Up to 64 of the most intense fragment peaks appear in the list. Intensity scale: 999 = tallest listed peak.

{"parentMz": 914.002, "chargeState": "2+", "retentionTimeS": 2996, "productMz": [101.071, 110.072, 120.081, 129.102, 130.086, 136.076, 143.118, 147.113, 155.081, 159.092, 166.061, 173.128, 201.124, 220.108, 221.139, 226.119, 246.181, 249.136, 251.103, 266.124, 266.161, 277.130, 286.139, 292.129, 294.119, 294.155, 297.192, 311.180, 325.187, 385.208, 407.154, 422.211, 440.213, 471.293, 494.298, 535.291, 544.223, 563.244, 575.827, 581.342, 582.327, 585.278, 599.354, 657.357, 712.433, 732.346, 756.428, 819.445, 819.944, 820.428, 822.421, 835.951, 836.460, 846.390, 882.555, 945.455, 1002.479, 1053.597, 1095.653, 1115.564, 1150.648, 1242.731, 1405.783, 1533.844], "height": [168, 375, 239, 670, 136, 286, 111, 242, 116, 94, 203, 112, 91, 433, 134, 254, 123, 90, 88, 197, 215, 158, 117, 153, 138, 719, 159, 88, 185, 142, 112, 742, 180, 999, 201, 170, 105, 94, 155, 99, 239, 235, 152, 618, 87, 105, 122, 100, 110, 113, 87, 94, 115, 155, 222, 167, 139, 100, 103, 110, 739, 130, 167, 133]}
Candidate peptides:
#1 [+57.0215]-VHQYFNVGLIQPGAVK	75%
#2 VH[+57.0215]QYFNVGLIQPGAVK	10%
#3 another sequence or form	15%
The fragments leave the site open.
Source protein: Complement C3 (C3, Q2UVX4)
Taxon: Bos taurus
Neutral mass: 1825.989 Da
Peaks accounted for for the first candidate:
| m/z | ion |
|---|---|
| 471.293 | y_5 |
| 422.211 | b_3 |
| 294.155 | b_2 |
| 129.102 | a_1 |
| 110.072 | imm. H |
| 136.076 | imm. Y |
| 226.119 | internal-QP |
| 147.113 | y_1 |
| 120.081 | imm. F |
| 582.327 | y_6-NH3 |
| 585.278 | b_4 |
| 266.161 | a_2 |
| 266.124 | internal-HQ |
| 325.187 | internal-PGAV |
| 101.071 | imm. Q |
| 945.455 | b_7 |
| 1405.783 | y_13 |
| 846.390 | b_6 |
| 292.129 | internal-QY |
| 599.354 | y_6 |
| 1002.479 | b_8 |
| 130.086 | y_1-NH3 |
| 1533.844 | y_14 |
| 1242.731 | y_12 |
| 246.181 | y_2 |
| 155.081 | internal-PG |
| 1115.564 | b_9 |
| 732.346 | b_5 |
| 1095.653 | y_11 |
| 835.951 | y_15^2 |
| 712.433 | y_7 |

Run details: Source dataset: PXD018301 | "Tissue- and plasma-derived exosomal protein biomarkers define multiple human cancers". The study's record names Homo sapiens and Mus musculus. Proteins were subjected to digestion with trypsin. The peptide ions were fragmented by HCD.